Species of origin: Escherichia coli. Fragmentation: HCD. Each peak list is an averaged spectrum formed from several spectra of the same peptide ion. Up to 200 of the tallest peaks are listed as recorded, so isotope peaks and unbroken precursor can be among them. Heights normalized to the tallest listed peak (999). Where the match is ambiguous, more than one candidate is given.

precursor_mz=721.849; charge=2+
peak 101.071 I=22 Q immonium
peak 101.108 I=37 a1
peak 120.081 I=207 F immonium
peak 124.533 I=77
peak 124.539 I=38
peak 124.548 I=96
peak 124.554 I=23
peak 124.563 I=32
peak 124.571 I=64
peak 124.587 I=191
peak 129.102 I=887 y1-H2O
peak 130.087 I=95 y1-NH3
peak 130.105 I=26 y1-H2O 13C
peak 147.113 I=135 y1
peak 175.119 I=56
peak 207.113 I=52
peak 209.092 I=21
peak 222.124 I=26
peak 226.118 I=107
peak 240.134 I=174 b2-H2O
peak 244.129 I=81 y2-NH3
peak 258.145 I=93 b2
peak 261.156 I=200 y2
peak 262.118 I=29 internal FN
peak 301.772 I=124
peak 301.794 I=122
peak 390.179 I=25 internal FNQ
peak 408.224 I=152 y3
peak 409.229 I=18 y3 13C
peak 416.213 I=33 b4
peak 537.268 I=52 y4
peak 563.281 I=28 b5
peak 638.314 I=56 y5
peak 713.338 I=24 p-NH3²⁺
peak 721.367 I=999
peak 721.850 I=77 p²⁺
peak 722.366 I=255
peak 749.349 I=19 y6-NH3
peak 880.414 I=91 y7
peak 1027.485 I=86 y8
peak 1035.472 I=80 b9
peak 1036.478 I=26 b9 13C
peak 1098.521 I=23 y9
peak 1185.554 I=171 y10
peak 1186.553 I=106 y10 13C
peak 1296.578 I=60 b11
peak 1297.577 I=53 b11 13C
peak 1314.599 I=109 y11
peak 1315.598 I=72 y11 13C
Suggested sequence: KESAFNQTEFNK
Posterior probability: 0.99
Runners-up: none in contention
Modified residues: none
Share of listed intensity explained: 59%
From protein: Relaxosome protein TraM (traM, P10026)
Residues: 57-68